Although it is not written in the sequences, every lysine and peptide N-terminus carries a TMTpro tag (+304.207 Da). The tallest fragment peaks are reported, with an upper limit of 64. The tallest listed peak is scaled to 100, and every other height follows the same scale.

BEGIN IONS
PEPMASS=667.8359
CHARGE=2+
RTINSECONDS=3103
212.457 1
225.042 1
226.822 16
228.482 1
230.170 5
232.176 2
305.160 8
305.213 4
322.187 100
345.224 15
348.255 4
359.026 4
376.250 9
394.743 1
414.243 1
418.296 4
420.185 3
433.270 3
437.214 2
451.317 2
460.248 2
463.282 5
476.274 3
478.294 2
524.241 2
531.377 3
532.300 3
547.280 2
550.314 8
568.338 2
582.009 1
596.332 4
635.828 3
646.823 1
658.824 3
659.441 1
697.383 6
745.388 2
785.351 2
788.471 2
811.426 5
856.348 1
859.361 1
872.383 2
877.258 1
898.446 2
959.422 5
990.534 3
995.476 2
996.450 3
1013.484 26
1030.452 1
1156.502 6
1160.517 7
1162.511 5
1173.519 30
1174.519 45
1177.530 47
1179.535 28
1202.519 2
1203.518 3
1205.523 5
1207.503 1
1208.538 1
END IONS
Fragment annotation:
* 305.160 = y2-NH3
* 305.213 = cleaved tag
* 322.187 = y2
* 348.255 = a1
* 376.250 = b1
* 420.185 = y3-NH3
* 437.214 = y3
* 463.282 = b2
* 524.241 = y4
* 532.300 = b3-H2O
* 550.314 = b3
* 658.824 = precursor-H2O^2+
* 697.383 = b4
* 785.351 = y6
* 811.426 = b5
* 872.383 = y7
* 959.422 = y8
* 995.476 = b7-H2O
* 996.450 = b7-NH3
* 1013.484 = b7
Plausible peptides:
- ASSFNSDFR [99%]
Mods: only the fixed ones; Formula: C52[13C]7H88N14[15N]2O19; Explained intensity: 42%; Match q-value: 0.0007; Source protein: Putative formyltransferase (Bd1681, Q6MMF2); Location: 35-43; Organism: Bdellovibrio bacteriovorus; Measured neutral mass: 1333.657 Da; Order not shown by the fragments: F8-R9

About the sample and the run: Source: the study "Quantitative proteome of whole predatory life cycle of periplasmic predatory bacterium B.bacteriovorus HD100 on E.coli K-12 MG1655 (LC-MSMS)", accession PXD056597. organism=Bdellovibrio bacteriovorus HD100. Conditions of this sample: strain: HD100 and K-12 MG1655; material: cell pellet; genotype: wild type; medium: Ca/HEPES buffer. Peptides were generated by digestion with trypsin. Analysis was carried out on Orbitrap Fusion Lumos.